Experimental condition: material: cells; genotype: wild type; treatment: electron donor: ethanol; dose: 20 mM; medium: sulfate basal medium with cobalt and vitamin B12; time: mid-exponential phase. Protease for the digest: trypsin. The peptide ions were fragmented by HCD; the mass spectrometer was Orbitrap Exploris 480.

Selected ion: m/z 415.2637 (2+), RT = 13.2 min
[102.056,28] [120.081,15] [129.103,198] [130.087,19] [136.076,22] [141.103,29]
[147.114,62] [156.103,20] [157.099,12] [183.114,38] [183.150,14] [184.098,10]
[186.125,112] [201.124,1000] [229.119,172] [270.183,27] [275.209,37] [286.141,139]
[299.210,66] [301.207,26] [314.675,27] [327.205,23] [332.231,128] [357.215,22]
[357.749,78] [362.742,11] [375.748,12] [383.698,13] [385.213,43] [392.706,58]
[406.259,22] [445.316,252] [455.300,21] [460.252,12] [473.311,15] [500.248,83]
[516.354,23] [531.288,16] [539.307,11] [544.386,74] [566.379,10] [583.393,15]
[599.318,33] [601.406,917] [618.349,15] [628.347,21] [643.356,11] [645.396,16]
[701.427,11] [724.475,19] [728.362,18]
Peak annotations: 147.114 [y1 +K], 275.209 [y2 +K], 332.231 [y3 +G], 445.316 [y4 +L], 544.386 [y5 +V], 601.406 [y6 +G], 301.207 [y6(2+)], 357.749 [y7(2+) +L], 229.119 [b2 +DL], 286.141 [b3 +G], 385.213 [b4 +V], 129.103 [y1-18], 130.087 [y1-17], 201.124 [a2], 357.215 [a4], 406.259 [p-18(2+)], 157.099 [GV internal], 186.125 [GK internal], 270.183 [LGV internal], 299.210 [LGK internal], 327.205 [GVLG internal]
Interpretation: DLGVLGKK
Confidence: 99%
Mods: none; Elemental formula: C37H68N10O11; Calculated mass: 828.5069 Da; Matched intensity: 84%; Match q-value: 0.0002; Source protein: Sulfite reductase, assimilatory-type (C3Y92_10065, A0A4V0YQU8); Protein positions: 144-151